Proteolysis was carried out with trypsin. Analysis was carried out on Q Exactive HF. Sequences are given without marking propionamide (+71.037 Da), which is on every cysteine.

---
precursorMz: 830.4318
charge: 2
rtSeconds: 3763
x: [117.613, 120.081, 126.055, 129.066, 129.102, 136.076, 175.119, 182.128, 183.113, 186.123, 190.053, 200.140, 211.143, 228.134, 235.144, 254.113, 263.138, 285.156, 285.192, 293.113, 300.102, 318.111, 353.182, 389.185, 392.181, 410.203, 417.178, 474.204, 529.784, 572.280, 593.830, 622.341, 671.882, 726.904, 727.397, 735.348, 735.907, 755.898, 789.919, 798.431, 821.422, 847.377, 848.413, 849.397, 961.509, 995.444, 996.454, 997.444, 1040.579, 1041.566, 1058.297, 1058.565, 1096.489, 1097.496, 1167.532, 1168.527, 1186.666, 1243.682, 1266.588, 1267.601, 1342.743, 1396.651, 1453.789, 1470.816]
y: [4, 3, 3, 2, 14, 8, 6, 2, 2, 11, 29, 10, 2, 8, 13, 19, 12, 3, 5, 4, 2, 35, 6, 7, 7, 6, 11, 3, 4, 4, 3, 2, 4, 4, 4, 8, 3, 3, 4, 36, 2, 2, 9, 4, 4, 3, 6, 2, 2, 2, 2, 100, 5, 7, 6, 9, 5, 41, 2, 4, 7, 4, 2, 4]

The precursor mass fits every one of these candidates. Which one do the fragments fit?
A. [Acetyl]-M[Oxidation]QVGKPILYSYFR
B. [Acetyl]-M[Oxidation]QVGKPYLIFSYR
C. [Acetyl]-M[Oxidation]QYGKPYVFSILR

A: [Acetyl]-M[Oxidation]QVGKPILYSYFR. The counts of b and y ions that match are 19 for A, 17 for B and 7 for C.

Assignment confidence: secure
Explained peaks:
| m/z | ion |
|---|---|
| 1058.57 | y(8) |
| 1243.68 | y(10) |
| 798.43 | p-CH4SO++ |
| 318.11 | b(2) |
| 190.05 | b(1) |
| 254.11 | b(2)-CH4SO |
| 417.18 | b(3) |
| 186.12 | GK internal |
| 200.14 | QV-CO internal |
| 848.41 | y(6) |
| 136.08 | immonium Y |
| 228.13 | QV internal |
| 735.35 | y(5) |
| 389.19 | a(3) |
| 1342.74 | y(11) |
| 175.12 | y(1) |
| 353.18 | b(3)-CH4SO |
| 410.20 | b(4)-CH4SO |
| 1186.67 | y(9) |
| 285.19 | VGK internal |
| 572.28 | y(4) |
| 961.51 | y(7) |
| 727.40 | y(12)-NH3++ |
| 1470.82 | y(12) |
| 726.90 | y(12)-H2O++ |
| 671.88 | y(11)++ |
| 529.78 | y(8)++ |
| 285.16 | QVG internal |
| 735.91 | y(12)++ |
| 593.83 | y(9)++ |
| 120.08 | immonium F |
| 474.20 | b(4) |
| 622.34 | y(10)++ |
| 300.10 | b(2)-H2O |
| 821.42 | p-H2O++ |
| 211.14 | PI internal |
| 1453.79 | y(12)-NH3 |